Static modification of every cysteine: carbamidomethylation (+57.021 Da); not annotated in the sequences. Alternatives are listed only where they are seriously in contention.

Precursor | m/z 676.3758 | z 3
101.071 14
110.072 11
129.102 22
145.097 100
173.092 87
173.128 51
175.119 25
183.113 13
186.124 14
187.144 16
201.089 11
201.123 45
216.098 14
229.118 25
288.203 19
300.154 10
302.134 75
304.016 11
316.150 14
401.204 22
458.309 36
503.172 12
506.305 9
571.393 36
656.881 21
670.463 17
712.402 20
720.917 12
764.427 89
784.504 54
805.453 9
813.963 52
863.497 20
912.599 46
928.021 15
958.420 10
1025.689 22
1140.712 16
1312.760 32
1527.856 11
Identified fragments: y(1) at 175.119, y(2) at 288.203, y(4) at 458.309, y(5) at 571.393, y(6) at 670.463, y(7) at 784.504, y(8) at 912.599, y(9) at 1025.689, y(10) at 1140.712, y(12) at 1312.760, y(12) 2+ at 656.881, y(13) 2+ at 720.917, y(14) at 1527.856, y(14) 2+ at 764.427, y(15) 2+ at 813.963, y(16) 2+ at 863.497, y(17) 2+ at 928.021, b(2) at 173.092, b(3) at 302.134, b(4) at 401.204, y(13)-NH3 2+ at 712.402, y(15)-NH3 2+ at 805.453, a(2) at 145.097, internal-AE at 201.089, internal-EV-CO at 201.123, internal-SQ at 216.098, internal-EV at 229.118, internal-AEV at 300.154, imm Q at 101.071
Likeliest peptide: TAEVVSQGDDIKNVIGIIR
P(correct): 0.99
Mods: none | Elemental formula: C87H151N25O30 | Theoretical neutral mass: 2026.1059 Da | Mass error: -0.1 ppm | Explained intensity: 84% | Measured neutral mass: 2026.106 Da | Order not fixed by the main ion series: T1-A2, G8-D9, G16-I17

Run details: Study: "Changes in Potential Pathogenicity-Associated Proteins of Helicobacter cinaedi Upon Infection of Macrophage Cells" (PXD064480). Origin (species): Helicobacter cinaedi CCUG 18818 = ATCC BAA-847. Sample conditions: strain: ATCC BAA-847. Digestion protease: trypsin. MS used: Q Exactive HF.